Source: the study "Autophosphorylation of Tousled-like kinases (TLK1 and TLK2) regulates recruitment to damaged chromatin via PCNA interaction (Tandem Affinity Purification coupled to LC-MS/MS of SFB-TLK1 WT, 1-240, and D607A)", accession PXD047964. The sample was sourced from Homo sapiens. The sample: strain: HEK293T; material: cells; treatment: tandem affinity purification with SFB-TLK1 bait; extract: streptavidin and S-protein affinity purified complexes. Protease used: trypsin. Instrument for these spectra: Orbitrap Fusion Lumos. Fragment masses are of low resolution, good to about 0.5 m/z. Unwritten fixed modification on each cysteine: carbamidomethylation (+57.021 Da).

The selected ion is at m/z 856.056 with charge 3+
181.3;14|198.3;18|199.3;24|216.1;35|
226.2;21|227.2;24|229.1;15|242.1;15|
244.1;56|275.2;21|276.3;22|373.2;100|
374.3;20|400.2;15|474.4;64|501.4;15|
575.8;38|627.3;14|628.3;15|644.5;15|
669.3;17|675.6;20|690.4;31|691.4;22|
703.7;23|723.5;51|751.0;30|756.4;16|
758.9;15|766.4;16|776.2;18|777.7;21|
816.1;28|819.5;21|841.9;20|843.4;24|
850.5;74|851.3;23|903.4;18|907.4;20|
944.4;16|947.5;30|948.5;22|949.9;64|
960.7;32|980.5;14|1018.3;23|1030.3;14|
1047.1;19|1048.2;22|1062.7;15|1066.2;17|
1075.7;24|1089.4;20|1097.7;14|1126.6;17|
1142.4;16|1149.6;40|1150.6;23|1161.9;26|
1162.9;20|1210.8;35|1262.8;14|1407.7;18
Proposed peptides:
#1 NESSNHSFGSLGSLSDKESETPEK, very high, 99%
PTMs: none
Molecular formula: C105H164N30O45
Theoretical neutral mass: 2565.1467 Da
Explained intensity: 55%
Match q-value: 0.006
Organism: Homo sapiens
Neutral mass: 2565.146 Da
Peptide ends: one end was not made by the enzyme
Labelled peaks:
216.1,a2
226.2,b2-H2O
227.2,b2-NH3
244.1,b2
276.3,y2
373.2,y3
374.3,y3 M+1
400.2,b4-H2O
474.4,y4
669.3,b6
675.6,y12++
690.4,y6
756.4,b7
819.5,y7
850.5,p-H2O+++
903.4,b8
947.5,y8
948.5,y8 M+1
949.9,y18++
1018.3,y19++
1047.1,b20++
1062.7,y9
1066.2,y20-H2O++
1097.7,b21++
1142.4,b11-H2O
1149.6,y10
1150.6,y10 M+1
1210.8,b23++
1262.8,y11